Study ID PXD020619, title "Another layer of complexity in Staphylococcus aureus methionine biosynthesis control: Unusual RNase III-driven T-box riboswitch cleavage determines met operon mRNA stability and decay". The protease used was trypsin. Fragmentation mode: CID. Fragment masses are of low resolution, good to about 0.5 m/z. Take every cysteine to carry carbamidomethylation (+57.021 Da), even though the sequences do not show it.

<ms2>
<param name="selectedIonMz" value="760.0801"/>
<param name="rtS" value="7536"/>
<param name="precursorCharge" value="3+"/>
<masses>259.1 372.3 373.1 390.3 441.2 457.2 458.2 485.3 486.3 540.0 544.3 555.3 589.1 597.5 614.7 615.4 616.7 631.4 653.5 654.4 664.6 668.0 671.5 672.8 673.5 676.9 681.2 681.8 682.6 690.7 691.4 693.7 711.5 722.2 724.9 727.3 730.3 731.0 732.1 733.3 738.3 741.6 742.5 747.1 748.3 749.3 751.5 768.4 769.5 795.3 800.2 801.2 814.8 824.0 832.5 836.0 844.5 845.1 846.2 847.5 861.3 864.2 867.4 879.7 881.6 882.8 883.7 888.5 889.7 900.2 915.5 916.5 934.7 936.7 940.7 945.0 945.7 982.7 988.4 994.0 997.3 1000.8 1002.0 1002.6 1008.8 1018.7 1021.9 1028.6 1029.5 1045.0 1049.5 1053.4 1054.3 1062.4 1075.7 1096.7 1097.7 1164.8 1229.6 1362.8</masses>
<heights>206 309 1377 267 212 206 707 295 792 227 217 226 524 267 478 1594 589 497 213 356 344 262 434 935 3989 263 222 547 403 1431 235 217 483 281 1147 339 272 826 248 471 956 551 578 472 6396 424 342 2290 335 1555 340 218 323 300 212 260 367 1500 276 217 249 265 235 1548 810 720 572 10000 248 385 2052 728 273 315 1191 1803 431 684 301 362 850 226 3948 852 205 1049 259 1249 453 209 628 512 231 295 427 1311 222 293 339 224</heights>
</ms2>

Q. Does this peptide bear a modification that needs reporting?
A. Yes, specifically a heavy SILAC label on K10 and a heavy SILAC label on K20.

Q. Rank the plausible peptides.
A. {"QFNISVEDIK[+8.0142]NTLGNTDIIK[+8.0142]": "99%"}

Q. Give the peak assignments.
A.
m/z 373.1: b_3-NH3
m/z 390.3: b_3
m/z 485.3: b_4-H2O
m/z 597.5: y_5
m/z 673.5: y_12 2+
m/z 711.5: y_6
m/z 731.0: y_13 2+
m/z 768.4: y_7
m/z 769.5: y_7 M+1
m/z 795.3: y_14 2+
m/z 845.1: y_15 2+
m/z 879.7: y_16-H2O 2+
m/z 881.6: y_8
m/z 888.5: y_16 2+
m/z 915.5: b_8-H2O
m/z 916.5: b_8-H2O M+1
m/z 940.7: b_17-H2O 2+
m/z 945.0: y_17 2+
m/z 982.7: y_9
m/z 997.3: b_18-H2O 2+
m/z 1002.0: y_18 2+
m/z 1028.6: b_9-H2O
m/z 1075.7: y_19 2+
m/z 1096.7: y_10
m/z 1097.7: y_10 M+1

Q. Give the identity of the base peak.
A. mz=888.5; ion=y_16 2+; description=the last 16 residues (SVEDIKNTLGNTDIIK), charge 2+

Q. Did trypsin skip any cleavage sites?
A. Count: 0.

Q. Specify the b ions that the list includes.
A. b3.